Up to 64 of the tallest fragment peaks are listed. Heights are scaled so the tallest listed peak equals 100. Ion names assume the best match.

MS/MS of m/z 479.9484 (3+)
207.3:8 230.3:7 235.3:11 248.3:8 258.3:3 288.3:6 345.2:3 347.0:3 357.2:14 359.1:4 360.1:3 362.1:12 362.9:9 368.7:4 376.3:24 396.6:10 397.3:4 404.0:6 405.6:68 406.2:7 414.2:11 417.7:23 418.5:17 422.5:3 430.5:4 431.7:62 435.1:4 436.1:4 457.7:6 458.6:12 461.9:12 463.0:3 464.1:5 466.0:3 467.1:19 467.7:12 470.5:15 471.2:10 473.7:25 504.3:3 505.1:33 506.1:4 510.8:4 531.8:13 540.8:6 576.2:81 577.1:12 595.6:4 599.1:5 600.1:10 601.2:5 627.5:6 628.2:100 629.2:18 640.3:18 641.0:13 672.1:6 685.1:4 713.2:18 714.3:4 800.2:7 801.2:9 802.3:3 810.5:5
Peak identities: 376.3 [y1], 505.1 [y2], 576.2 [y3], 713.2 [y4], 357.2 [y4²⁺], 405.6 [y5²⁺], 510.8 [y7²⁺], 628.2 [b4], 431.7 [b6²⁺], 467.1 [b7²⁺], 531.8 [b8²⁺], 359.1 [y1-NH3], 506.1 [y2 M+1], 577.1 [y3 M+1], 629.2 [b4 M+1], 714.3 [y4 M+1]
Proposed peptide: [TMT6plex]-GMPLPHAEK[TMT6plex]
Match confidence: 99%
Chemical formula: C59[13C]8H110N14[15N]2O16S; Calculated monoisotopic mass: 1436.8216 Da; Precursor error: +1.3 ppm; Explained intensity: 56%; Bond coverage: 6 of 8; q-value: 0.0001; Protein: Protein SPT2 homolog (SPTY2D1, Q68D10); Residues: 255-263; Species: Homo sapiens; Residues whose order the peaks leave open: G1-M2, P3-L4

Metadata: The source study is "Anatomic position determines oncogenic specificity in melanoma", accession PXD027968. The sample was obtained from Homo sapiens. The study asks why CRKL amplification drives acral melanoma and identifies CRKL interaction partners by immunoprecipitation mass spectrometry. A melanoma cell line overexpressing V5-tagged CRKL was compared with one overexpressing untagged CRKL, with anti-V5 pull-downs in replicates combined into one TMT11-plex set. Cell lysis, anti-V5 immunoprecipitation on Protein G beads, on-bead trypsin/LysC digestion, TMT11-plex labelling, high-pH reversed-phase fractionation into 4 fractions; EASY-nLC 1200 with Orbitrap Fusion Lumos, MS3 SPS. Conditions of this sample: strain: WM3918; material: melanoma cells; genotype: CRKL overexpression; extract: anti-V5 immunoprecipitation; multiplexed groups: V5-tagged CRKL bait (6 replicates) and untagged CRKL control (5 replicates). Proteolysis was carried out with trypsin. The instrument was Orbitrap Fusion Lumos, and the fragmentation method was CID. Fragment m/z values are accurate only to about 0.5.